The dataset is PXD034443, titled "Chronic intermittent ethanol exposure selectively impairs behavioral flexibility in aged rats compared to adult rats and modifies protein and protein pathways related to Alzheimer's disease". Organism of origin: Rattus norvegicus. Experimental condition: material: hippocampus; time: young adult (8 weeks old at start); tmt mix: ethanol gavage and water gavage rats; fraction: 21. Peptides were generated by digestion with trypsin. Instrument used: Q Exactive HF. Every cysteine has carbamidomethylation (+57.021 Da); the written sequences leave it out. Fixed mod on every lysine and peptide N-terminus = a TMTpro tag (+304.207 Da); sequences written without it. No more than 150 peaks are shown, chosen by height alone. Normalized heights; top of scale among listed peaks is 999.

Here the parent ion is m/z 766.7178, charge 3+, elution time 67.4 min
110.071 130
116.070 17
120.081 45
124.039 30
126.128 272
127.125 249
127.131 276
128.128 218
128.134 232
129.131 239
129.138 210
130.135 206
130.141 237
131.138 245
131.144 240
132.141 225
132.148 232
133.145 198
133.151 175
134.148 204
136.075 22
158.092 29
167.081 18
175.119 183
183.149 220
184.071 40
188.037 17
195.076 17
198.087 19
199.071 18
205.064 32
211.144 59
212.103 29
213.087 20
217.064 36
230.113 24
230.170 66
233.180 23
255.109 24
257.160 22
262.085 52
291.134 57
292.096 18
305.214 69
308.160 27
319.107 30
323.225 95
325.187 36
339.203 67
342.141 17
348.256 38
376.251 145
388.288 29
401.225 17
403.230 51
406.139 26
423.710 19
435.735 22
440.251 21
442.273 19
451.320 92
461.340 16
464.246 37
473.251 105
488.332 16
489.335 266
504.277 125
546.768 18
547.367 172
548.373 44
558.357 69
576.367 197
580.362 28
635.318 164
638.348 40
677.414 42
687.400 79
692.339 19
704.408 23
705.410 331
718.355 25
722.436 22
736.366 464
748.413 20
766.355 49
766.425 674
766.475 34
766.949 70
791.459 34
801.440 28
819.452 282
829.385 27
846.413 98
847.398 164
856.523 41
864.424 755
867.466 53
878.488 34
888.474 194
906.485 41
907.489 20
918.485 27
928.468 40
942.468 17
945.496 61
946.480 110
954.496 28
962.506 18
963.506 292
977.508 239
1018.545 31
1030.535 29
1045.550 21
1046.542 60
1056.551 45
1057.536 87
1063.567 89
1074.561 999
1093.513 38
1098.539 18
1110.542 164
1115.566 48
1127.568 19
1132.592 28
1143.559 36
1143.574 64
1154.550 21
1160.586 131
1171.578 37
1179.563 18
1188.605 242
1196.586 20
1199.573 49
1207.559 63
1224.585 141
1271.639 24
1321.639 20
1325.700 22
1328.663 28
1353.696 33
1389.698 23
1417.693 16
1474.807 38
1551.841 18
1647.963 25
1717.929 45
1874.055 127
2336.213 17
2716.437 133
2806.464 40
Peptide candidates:
1) ALSENSGM(ox)NPIQTMTEVR | very strong
Mods: oxidation on M8
Chemical formula: C88[13C]7H161N25[15N]2O34S2
Share of listed intensity explained: 76%
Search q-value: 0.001
Taxon: Rattus norvegicus
Neutral mass: 2297.132 Da
Peaks accounted for:
126.128 reporter ion
127.125 reporter ion
127.131 reporter ion
128.128 reporter ion
128.134 reporter ion
129.131 reporter ion
129.138 reporter ion
130.135 reporter ion
130.141 reporter ion
131.138 reporter ion
131.144 reporter ion
132.141 reporter ion
132.148 reporter ion
133.145 reporter ion
133.151 reporter ion
134.148 reporter ion
158.092 y1-NH3
175.119 y1
183.149 internal-PI-CO
205.064 internal-GM(ox)
211.144 internal-PI
212.103 internal-NP
230.113 internal-QT
257.160 y2-NH3
262.085 internal-M(ox)N
292.096 internal-SGM(ox)
305.214 intact tag
319.107 internal-GM(ox)N
325.187 internal-NPI
339.203 internal-PIQ
348.256 a1
376.251 b1
403.230 y3
406.139 internal-NSGM(ox)
423.710 y7-H2O^2+
440.251 internal-PIQT
461.340 a2
489.335 b2
504.277 y4
558.357 b3-H2O
576.367 b3
635.318 y5
677.414 a4
687.400 b4-H2O
705.410 b4
718.355 y6-H2O
736.366 y6
791.459 a5
801.440 b5-H2O
819.452 b5
846.413 y7-H2O
847.398 y7-NH3
864.424 y7
878.488 a6
888.474 b6-H2O
906.485 b6
907.489 b6 isotope
945.496 b7-H2O
946.480 b7-NH3
963.506 b7
977.508 y8
1046.542 b8-CH4SO
1056.551 y9-H2O
1057.536 y9-NH3
1074.561 y9
1093.513 b8-NH3
1110.542 b8
1160.586 b9-CH4SO
1171.578 y10-NH3
1188.605 y10
1196.586 a9
1207.559 b9-NH3
1224.585 b9
1271.639 y11-CH4SO
1321.639 b10
1328.663 y12-CH4SO
1417.693 b11-NH3